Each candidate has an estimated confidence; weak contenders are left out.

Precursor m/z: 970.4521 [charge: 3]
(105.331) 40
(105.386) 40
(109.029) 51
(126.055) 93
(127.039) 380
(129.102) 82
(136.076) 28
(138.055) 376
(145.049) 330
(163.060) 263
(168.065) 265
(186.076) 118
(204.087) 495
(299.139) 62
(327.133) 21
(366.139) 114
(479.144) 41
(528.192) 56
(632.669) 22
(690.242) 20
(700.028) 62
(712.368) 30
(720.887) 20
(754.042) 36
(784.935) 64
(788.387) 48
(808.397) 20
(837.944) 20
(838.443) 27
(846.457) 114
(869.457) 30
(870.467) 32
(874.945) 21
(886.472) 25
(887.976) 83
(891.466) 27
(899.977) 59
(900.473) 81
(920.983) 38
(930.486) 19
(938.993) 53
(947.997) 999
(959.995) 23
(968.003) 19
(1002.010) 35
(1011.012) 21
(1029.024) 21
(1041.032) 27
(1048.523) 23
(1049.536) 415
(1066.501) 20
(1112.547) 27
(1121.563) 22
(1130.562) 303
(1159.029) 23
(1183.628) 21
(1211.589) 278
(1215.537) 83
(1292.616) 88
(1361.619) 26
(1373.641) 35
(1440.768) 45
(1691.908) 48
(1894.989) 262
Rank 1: unidentified
Precursor neutral mass: 2908.334 Da

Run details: Organism of origin: Homo sapiens. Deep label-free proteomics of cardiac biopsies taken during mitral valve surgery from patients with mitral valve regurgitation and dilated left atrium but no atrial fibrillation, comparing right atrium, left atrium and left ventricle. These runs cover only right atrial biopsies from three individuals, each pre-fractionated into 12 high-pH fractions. Proteins were subjected to digestion with trypsin. How were the spectra acquired? On Q Exactive, using HCD.